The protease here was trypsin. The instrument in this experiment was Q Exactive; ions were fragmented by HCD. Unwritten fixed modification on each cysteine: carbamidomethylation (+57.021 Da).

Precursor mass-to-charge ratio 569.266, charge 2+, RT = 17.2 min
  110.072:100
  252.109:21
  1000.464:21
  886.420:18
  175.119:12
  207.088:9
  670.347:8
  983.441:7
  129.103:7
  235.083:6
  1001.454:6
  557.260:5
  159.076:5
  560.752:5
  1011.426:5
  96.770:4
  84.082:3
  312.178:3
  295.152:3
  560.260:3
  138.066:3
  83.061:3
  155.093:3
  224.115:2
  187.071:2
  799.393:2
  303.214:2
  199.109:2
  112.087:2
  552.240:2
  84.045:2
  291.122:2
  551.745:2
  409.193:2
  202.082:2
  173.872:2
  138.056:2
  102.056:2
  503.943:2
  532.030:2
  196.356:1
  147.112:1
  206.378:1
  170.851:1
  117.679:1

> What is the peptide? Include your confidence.
HNSEIMNHR
Assignment confidence: confident
Not ruled out: none found

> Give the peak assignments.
{"84.045": "immonium E-H2O", "102.056": "immonium E", "110.072": "immonium H", "112.087": "immonium R-NH3", "175.119": "y1", "202.082": "internal NS", "224.115": "a2", "235.083": "b2-NH3", "252.109": "b2", "295.152": "y2-NH3", "312.178": "y2", "409.193": "y3-NH3", "557.260": "y4", "560.260": "prec-H2O++", "560.752": "prec-NH3++", "670.347": "y5", "799.393": "y6", "886.420": "y7", "983.441": "y8-NH3", "1000.464": "y8"}

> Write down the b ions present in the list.
b2.

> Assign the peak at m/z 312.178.
m/z 312.178, ion y2, the last 2 residues (HR), charge 1+.

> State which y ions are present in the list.
y1, y2, y4, y5, y6, y7 and y8.